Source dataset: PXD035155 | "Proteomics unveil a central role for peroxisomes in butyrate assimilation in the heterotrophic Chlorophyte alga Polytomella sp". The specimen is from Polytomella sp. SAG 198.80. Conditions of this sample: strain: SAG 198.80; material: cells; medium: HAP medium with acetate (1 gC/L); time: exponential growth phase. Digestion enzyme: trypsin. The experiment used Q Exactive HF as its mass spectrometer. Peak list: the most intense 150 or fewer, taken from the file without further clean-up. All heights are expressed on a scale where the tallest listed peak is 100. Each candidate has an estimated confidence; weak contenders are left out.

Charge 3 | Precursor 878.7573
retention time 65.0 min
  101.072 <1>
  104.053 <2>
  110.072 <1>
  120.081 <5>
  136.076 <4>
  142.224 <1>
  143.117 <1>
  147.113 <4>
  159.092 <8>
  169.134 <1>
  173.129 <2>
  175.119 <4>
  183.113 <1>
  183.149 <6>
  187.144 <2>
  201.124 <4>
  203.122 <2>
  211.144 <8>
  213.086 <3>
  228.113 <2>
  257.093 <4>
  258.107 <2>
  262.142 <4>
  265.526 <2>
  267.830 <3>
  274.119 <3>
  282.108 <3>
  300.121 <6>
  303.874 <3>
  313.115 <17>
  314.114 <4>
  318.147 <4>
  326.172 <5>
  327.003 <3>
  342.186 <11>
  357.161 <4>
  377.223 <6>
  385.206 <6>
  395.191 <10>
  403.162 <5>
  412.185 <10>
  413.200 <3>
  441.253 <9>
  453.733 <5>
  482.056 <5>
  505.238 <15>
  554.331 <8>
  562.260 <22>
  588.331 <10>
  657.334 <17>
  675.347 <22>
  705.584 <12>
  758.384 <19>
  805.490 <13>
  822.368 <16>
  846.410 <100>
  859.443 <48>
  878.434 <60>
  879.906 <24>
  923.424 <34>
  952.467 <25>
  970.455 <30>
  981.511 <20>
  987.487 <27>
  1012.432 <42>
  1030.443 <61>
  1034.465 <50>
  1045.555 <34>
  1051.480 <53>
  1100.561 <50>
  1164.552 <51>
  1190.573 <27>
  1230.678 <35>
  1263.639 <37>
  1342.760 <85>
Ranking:
1. GASWTDPDSIPLMVLQTM(ox)LGGWDK	secure
Monoisotopic mass: 2633.2506 Da | Mass error: -0.2 ppm | Observed mass: 2633.250 Da | Residues whose order the peaks leave open: G1-S9, P11-M13, G21-W22
Fragment annotation: 147.11 -> y1, 262.14 -> y2, 505.24 -> y4, 562.26 -> y5, 675.35 -> y6, 822.37 -> y7, 923.42 -> y8, 1051.48 -> y9, 1164.55 -> y10, 1263.64 -> y11, 859.44 -> y15++, 1030.44 -> b10, 657.33 -> y6-H2O, 758.38 -> y7-CH4SO, 987.49 -> y9-CH4SO, 1034.47 -> y9-NH3, 1100.56 -> y10-CH4SO, 1012.43 -> b10-H2O, 101.07 -> a2, 173.13 -> int(SI-CO), 183.11 -> int(SI-H2O), 183.15 -> int(IP-CO), 201.12 -> int(SI), 211.14 -> int(IP), 213.09 -> int(DP), 274.12 -> int(SW), 318.15 -> int(M(ox)LG), 403.16 -> int(WTD), 413.20 -> int(PDSI), 441.25 -> int(PLMV), 554.33 -> int(PLMVL), 104.05 -> imm(M), 159.09 -> imm(W)